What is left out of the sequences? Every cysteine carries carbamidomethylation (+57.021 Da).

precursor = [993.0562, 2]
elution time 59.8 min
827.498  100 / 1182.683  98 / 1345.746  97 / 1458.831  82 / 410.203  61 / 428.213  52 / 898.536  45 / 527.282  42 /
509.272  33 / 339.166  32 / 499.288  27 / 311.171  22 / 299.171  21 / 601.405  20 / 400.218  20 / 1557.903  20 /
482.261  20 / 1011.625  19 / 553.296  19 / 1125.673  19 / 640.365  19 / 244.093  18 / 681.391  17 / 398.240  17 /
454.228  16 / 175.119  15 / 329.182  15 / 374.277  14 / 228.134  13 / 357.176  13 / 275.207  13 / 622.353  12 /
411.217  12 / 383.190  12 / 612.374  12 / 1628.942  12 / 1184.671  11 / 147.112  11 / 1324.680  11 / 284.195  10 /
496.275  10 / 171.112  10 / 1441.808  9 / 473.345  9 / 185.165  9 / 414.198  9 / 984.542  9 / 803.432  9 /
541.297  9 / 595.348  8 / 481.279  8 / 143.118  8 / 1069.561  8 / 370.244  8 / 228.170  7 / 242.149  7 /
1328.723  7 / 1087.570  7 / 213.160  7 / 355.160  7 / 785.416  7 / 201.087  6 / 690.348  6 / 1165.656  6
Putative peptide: EGGLAVLYGNLAPEGAVVKK
Estimated probability: 99%
Competing matches: none found
Mods: none; Molecular formula: C90H149N23O27; Calculated monoisotopic mass: 1984.0993 Da; Explained intensity: 85%
Fragment ions:
827.498  100 = y(8) / 1182.683  98 = y(12) / 1345.746  97 = y(13) / 1458.831  82 = y(14) / 410.203  61 = b(5)-H2O / 428.213  52 = b(5) / 898.536  45 = y(9) / 527.282  42 = b(6) /
509.272  33 = b(6)-H2O / 339.166  32 = b(4)-H2O / 499.288  27 = a(6) / 311.171  22 = ? / 299.171  21 = int NLA / 601.405  20 = y(6) / 400.218  20 = a(5) / 1557.903  20 = y(15) /
482.261  20 = ? / 1011.625  19 = y(10) / 553.296  19 = int PEGAVV / 1125.673  19 = y(11) / 640.365  19 = b(7) / 244.093  18 = b(3) / 681.391  17 = ? / 398.240  17 = ? /
454.228  16 = int PEGAV / 175.119  15 = ? / 329.182  15 = a(4) / 374.277  14 = y(3) / 228.134  13 = int NL / 357.176  13 = b(4) / 275.207  13 = y(2) / 622.353  12 = b(7)-H2O /
411.217  12 = ? / 383.190  12 = ? / 612.374  12 = a(7) / 1628.942  12 = y(16) / 1184.671  11 = ? / 147.112  11 = y(1) / 1324.680  11 = ? / 284.195  10 = int LAV /
496.275  10 = ? / 171.112  10 = int GL / 1441.808  9 = y(14)-NH3 / 473.345  9 = y(4) / 185.165  9 = int VL-CO / 414.198  9 = ? / 984.542  9 = precursor-NH3(2+) / 803.432  9 = b(8) /
541.297  9 = ? / 595.348  8 = ? / 481.279  8 = ? / 143.118  8 = int GL-CO / 1069.561  8 = b(11)-H2O / 370.244  8 = ? / 228.170  7 = int VK / 242.149  7 = int GLA /
1328.723  7 = y(13)-NH3 / 1087.570  7 = b(11) / 213.160  7 = int VL / 355.160  7 = int APEG / 785.416  7 = b(8)-H2O / 201.087  6 = ? / 690.348  6 = ? / 1165.656  6 = y(12)-NH3

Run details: Source organism: Moorella thermoacetica ATCC 39073. Conditions of this sample: strain: ATCC 39073; material: spores; treatment: sporulation at 55 °C; medium: meat liver agar; extract: total spore protein extract. The digesting enzyme was trypsin. Acquired on Exactive Plus with HCD.